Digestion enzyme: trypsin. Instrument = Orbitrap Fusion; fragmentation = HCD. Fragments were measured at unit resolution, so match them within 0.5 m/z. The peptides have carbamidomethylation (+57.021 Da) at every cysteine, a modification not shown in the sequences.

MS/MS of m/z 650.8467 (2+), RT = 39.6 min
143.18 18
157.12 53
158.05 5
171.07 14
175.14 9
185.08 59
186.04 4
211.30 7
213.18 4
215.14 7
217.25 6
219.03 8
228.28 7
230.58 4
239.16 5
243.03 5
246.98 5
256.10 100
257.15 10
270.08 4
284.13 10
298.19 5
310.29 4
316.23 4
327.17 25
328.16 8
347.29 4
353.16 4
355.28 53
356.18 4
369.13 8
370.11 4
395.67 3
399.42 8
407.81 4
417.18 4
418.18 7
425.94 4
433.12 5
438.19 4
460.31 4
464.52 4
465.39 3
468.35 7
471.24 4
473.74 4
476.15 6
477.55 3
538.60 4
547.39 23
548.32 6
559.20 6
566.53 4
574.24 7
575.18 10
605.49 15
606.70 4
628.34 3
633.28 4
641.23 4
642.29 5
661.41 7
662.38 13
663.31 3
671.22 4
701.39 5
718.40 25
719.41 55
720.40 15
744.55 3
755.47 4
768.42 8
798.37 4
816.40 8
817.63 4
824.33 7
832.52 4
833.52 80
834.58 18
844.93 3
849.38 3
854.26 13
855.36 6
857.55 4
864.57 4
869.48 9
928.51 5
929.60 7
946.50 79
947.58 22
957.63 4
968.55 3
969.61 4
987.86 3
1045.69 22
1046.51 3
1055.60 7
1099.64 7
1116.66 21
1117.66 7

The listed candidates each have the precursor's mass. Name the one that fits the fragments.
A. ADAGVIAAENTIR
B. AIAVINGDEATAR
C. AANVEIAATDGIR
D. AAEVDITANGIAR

Candidate B. Per candidate, the matched b and y ions number 2 for A, 18 for B, 8 for C and 5 for D.

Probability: 0.99
Peak labels:
m/z 157.12: a2+ or y1-H2O+
m/z 175.14: y1+
m/z 185.08: b2+
m/z 256.10: b3+
m/z 347.29: y3+
m/z 355.28: b4+
m/z 356.18: b4+ isotope
m/z 468.35: b5+
m/z 547.39: y5+
m/z 548.32: y5+ isotope
m/z 662.38: y6+
m/z 663.31: y6+ isotope
m/z 701.39: y7-H2O+
m/z 719.41: y7+
m/z 720.40: y7+ isotope
m/z 816.40: y8-NH3+
m/z 833.52: y8+
m/z 834.58: y8+ isotope
m/z 928.51: y9-H2O+
m/z 946.50: y9+
m/z 947.58: y9+ isotope
m/z 1045.69: y10+
m/z 1046.51: y10+ isotope
m/z 1055.60: b11+
m/z 1099.64: y11-NH3+
m/z 1116.66: y11+
m/z 1117.66: y11+ isotope